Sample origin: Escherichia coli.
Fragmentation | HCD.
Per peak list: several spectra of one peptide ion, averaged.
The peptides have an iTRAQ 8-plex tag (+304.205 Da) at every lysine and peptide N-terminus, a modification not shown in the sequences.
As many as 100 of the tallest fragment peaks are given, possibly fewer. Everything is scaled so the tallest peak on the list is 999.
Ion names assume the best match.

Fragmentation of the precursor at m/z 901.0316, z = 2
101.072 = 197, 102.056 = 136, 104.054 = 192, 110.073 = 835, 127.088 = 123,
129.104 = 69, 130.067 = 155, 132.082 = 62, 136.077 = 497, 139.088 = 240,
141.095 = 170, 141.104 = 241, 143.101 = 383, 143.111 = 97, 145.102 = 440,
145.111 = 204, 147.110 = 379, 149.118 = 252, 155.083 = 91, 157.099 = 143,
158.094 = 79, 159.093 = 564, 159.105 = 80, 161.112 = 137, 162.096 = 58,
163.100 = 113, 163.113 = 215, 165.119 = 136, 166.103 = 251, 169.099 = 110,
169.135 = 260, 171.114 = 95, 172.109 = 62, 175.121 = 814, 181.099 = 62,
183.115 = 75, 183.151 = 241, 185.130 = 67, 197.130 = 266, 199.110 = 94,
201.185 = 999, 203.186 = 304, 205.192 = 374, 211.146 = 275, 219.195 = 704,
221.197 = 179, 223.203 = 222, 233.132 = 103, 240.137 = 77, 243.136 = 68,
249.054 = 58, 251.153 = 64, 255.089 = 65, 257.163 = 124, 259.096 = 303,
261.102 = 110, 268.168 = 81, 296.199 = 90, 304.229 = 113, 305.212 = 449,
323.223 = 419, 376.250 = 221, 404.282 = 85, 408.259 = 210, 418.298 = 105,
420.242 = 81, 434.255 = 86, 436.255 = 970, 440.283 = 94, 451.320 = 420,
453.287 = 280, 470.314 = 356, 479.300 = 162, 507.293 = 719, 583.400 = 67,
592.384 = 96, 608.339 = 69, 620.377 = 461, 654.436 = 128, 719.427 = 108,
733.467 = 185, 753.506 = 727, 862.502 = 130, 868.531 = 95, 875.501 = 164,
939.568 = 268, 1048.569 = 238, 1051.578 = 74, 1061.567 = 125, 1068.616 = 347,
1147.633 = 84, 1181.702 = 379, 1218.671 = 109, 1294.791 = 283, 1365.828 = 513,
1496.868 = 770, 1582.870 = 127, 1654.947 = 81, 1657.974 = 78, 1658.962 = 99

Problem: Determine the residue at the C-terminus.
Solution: Arginine, i.e. R.

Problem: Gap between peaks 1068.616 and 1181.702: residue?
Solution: Subtraction gives 113.086, which matches the residue mass of leucine or isoleucine (L/I) (113.084).

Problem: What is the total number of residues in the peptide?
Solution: Residues: 14.

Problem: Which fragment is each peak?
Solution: y1+ +R (175.12); y4+ +PVV (470.31); y5+ +L (583.40); y6+ +A (654.44); y7+ +V (753.51); y8+ +D (868.53); y9+ +A (939.57); y10+ +E (1068.62); y11+ +L (1181.70); y12+ +L (1294.79); y13+ +A (1365.83); b1+ +M (436.26); b2+ +A (507.29); b3+ +L (620.38); b4+ +L (733.47); b5+ +E (862.50); b7+ +AD (1048.57); b8+ +V (1147.63); b9+ +A (1218.67); y1-NH3+ (158.09); y2-NH3+ (257.16); y4-NH3+ (453.29); y10-NH3+ (1051.58); a1+ (408.26); a2+ (479.30); a3+ (592.38); internal PVV (296.20); imm E (102.06); imm M (104.05); whole tag (305.21)

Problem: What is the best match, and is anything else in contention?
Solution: MALLEADVALPVVR - 0.99

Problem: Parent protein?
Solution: Signal recognition particle protein (ffh, P0AGD7), residues 36 to 49.

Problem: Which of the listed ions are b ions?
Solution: b1, b2, b3, b4, b5, b7, b8 and b9.